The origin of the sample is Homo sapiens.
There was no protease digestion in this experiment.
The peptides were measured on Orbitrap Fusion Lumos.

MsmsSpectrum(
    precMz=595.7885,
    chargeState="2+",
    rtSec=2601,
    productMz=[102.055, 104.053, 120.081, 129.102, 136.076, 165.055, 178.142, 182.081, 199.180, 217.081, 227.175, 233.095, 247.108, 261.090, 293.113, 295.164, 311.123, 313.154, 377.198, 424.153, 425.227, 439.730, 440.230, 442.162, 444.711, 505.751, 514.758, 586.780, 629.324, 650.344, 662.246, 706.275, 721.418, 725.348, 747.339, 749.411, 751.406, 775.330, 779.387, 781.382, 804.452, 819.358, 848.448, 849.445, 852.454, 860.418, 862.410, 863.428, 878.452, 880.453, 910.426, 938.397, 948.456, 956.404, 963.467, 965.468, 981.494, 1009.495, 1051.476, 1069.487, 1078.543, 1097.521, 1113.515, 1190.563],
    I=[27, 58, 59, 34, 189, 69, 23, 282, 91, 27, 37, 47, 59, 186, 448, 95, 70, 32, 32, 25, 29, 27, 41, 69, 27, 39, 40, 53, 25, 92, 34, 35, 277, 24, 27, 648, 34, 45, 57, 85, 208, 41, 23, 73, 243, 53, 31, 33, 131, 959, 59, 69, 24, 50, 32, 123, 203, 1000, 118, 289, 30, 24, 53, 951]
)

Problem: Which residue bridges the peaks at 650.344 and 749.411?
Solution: Gap 99.067: valine (V), residue mass 99.068.

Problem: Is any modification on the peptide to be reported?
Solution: No modifications to list.

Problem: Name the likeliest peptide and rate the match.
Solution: KRMSFVMEY
Chance of being right: 99%

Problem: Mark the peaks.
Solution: 182.08 is y(1) | 311.12 is y(2) | 442.16 is y(3) | 775.33 is y(6) | 650.34 is b(5) | 749.41 is b(6) | 880.45 is b(7) | 1009.50 is b(8) | 293.11 is y(2)-H2O | 424.15 is y(3)-H2O | 863.43 is b(7)-NH3 | 721.42 is a(6) | 852.45 is a(7) | 981.49 is a(8) | 586.78 is prec-H2O 2+ | 1190.56 is prec | 233.10 is internal ME-CO | 261.09 is internal ME | 102.06 is E immonium | 104.05 is M immonium | 120.08 is F immonium | 136.08 is Y immonium

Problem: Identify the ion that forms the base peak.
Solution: It is b(8) at m/z 1009.495: the first 8 residues (KRMSFVME), charge 1+.